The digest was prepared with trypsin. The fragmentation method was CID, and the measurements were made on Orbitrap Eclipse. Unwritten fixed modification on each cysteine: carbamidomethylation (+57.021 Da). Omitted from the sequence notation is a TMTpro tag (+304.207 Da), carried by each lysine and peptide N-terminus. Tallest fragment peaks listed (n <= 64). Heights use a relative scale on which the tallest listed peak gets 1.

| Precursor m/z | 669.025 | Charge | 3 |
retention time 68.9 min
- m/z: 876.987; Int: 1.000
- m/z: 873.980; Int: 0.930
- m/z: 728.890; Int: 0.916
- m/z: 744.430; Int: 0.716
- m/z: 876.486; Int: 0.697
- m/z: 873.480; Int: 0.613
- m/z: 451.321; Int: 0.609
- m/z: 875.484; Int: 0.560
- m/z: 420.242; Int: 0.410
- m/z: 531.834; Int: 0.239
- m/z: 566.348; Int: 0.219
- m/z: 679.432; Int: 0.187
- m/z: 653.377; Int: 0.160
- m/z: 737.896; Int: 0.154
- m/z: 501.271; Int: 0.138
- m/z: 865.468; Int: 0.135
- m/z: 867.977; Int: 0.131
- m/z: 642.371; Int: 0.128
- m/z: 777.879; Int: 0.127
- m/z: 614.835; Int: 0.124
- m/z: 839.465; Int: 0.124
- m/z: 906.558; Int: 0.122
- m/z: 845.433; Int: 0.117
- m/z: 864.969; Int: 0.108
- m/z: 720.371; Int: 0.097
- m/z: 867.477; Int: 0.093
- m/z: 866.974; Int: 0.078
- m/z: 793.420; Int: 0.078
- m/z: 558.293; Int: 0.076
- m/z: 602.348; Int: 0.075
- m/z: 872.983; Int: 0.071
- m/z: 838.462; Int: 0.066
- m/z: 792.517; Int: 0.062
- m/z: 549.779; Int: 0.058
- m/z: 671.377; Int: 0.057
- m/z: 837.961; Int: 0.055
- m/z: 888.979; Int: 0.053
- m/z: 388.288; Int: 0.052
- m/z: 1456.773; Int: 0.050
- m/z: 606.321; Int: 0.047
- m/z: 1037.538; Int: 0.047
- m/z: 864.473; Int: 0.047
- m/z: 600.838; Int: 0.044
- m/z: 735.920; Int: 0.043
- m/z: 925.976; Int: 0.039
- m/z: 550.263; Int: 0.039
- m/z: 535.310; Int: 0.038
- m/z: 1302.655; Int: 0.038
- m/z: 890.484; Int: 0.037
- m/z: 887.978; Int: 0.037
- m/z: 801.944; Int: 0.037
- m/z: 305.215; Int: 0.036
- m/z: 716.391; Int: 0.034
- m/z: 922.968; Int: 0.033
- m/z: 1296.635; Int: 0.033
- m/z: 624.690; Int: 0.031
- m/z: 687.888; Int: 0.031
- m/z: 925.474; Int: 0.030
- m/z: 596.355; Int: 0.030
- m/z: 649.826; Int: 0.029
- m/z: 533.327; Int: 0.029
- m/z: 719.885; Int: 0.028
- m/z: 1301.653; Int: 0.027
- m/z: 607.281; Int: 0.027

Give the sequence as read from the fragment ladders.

From precursor m/z 669.025 and charge 3+, the neutral mass comes to 2004.053 Da.

In the y series, reading runs from the C-terminus and begins at water plus a proton (19.018):
y1 451.321: +432.303 = K(+304.21)
y2 566.348: +115.027 = D
y3 679.432: +113.084 = L/I
y4 792.517: +113.085 = L/I
y5 906.558: +114.041 = N
From the final y ion to the whole peptide (MH+): 1098.50 = an unread stretch

b fragments, read from the N-terminus, starting with one proton (1.007):
b1 420.242: +419.235 = D with the terminal +304.21
b2 533.327: +113.085 = L/I

Across the two ladders, b 533.327 to the complement of y 906.558: 566.18 = an unread stretch

These singly charged ions give only part of the sequence: DL<gap 566.18>NLLDK. L is written for L/I.

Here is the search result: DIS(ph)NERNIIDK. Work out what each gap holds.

S(ph)NER weighs 566.185, for the gap of 566.18.
The whole peptide comes to 2004.054 Da, against 2004.053 measured.

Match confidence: firm
Peak assignments: 451.321 (y1); 566.348 (y2); 679.432 (y3); 792.517 (y4); 906.558 (y5); 531.834 (y6++); 596.355 (y7++); 653.377 (y8++); 793.420 (y10++); 420.242 (b1); 533.327 (b2); 550.263 (b6++); 607.281 (b7++); 720.371 (b9++); 777.879 (b10++); 687.888 (y9-H3PO4++); 744.430 (y10-H3PO4++); 602.348 (b3-H3PO4); 716.391 (b4-H3PO4); 845.433 (b5-H3PO4); 501.271 (b6-H3PO4++); 558.293 (b7-H3PO4++); 614.835 (b8-H3PO4++); 671.377 (b9-H3PO4++); 1456.773 (b10-H3PO4); 728.890 (b10-H3PO4++); 305.215 (intact tag)